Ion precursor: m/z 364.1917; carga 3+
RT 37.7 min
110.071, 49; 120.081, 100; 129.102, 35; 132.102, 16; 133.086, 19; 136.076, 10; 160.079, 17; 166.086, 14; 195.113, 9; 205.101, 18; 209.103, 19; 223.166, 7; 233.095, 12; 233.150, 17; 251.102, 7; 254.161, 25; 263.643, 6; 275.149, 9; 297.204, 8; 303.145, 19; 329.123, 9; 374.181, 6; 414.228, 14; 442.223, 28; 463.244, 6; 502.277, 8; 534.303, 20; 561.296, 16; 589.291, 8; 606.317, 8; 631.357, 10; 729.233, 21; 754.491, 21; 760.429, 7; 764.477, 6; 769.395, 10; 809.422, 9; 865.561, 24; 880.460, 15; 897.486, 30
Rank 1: RPMGFKAHF
Chance of being right: 0.99
Competing matches: nothing close
PTMs: none | Elemental formula: C51H75N15O10S | Monoisotopic mass: 1089.5542 Da | Precursor error: -0.9 ppm | Share of listed intensity explained: 42% | Taxon: Homo sapiens | Neutral mass: 1089.553 Da | Residues the ladder does not order: R1-P2, M3-G4
Fragment matches:
m/z 110.07: imm H
m/z 120.08: imm F
m/z 166.09: y1
m/z 254.16: b2
m/z 303.15: y2
m/z 374.18: y3
m/z 414.23: a4
m/z 442.22: b4
m/z 463.24: b8 2+
m/z 502.28: y4
m/z 561.30: a5
m/z 589.29: b5

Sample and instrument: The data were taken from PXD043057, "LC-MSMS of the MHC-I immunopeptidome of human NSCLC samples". Derived from Homo sapiens. Sample details: material: lung tumor tissue; clinical group: non-small cell lung carcinoma; extract: MHC class I immunoprecipitation (W6/32), eluted peptides. The experiment did not involve protease digestion of the sample. Data acquired on orbitrap.